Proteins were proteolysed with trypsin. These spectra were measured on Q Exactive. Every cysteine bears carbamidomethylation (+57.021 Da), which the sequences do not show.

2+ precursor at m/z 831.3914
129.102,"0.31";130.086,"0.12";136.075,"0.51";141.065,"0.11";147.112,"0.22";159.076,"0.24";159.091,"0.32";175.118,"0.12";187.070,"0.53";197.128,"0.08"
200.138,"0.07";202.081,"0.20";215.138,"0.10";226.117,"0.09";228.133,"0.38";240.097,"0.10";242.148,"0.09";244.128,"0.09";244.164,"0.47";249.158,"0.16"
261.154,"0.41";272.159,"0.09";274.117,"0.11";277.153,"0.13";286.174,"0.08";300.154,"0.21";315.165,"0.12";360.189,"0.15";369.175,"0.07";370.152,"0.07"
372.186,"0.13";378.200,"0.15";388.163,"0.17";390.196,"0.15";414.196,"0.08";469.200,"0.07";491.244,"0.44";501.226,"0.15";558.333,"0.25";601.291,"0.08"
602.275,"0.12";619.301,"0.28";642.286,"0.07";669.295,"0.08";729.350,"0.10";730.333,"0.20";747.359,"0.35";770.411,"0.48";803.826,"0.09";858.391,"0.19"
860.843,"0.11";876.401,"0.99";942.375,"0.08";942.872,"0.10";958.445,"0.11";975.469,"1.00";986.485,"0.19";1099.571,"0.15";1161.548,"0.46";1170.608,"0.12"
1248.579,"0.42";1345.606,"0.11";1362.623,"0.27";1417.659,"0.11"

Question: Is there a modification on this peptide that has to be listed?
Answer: None.

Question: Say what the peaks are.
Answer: 147.112 y(1), 261.154 y(2), 390.196 y(3), 491.244 y(4), 619.301 y(5), 747.359 y(6), 876.401 y(7), 975.469 y(8), 1161.548 y(9), 1248.579 y(10), 1362.623 y(11), 187.070 b(2), 300.154 b(3), 414.196 b(4), 501.226 b(5), 129.102 y(1)-H2O, 130.086 y(1)-NH3, 244.128 y(2)-NH3, 372.186 y(3)-H2O, 601.291 y(5)-H2O, 602.275 y(5)-NH3, 729.350 y(6)-H2O, 730.333 y(6)-NH3, 858.391 y(7)-H2O, 958.445 y(8)-NH3, 1345.606 y(11)-NH3, 669.295 b(6)-H2O, 159.076 a(2), 272.159 a(3), 200.138 int. IN-CO, 202.081 int. NS, 228.133 int. IN, 274.117 int. SW, 315.165 int. INS, 159.091 immonium W

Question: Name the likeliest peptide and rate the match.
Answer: GEINSWVEQQTENK
Confidence in the match: very high, 99%

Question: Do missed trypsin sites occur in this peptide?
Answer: It has none.

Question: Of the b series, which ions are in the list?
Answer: b2, b3, b4 and b5.

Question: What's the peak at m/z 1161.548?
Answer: That peak, m/z 1161.548, is y(9): the last 9 residues (WVEQQTENK), charge 1+.

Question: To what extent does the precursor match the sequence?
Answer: The computed m/z is 831.3919; the error is therefore -0.6 ppm.